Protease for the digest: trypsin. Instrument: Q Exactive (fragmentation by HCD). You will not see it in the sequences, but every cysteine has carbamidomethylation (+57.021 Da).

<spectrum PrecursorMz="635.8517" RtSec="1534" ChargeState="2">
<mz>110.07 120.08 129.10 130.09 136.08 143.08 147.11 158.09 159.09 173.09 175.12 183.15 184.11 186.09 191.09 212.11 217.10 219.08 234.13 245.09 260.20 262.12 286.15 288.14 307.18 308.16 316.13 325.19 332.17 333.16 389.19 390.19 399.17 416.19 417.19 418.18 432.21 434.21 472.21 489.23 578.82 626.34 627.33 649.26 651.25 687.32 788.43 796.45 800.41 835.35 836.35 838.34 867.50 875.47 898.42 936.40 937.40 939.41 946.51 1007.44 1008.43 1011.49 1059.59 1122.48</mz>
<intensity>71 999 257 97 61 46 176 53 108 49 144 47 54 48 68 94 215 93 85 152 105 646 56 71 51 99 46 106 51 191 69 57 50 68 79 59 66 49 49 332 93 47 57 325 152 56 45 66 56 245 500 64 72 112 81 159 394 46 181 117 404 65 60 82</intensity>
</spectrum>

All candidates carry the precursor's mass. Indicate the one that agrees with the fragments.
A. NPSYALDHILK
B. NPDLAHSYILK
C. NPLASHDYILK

Option C.

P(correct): 99%
Ions assigned:
m/z 147.11: y1
m/z 260.20: y2
m/z 788.43: y6
m/z 875.47: y7
m/z 946.51: y8
m/z 1059.59: y9
m/z 578.82: y10^2
m/z 212.11: b2
m/z 325.19: b3
m/z 898.42: b8
m/z 1011.49: b9
m/z 129.10: y1-H2O
m/z 130.09: y1-NH3
m/z 307.18: b3-H2O
m/z 308.16: b3-NH3
m/z 184.11: a2
m/z 627.33: precursor-NH3^2
m/z 110.07: H immonium
m/z 136.08: Y immonium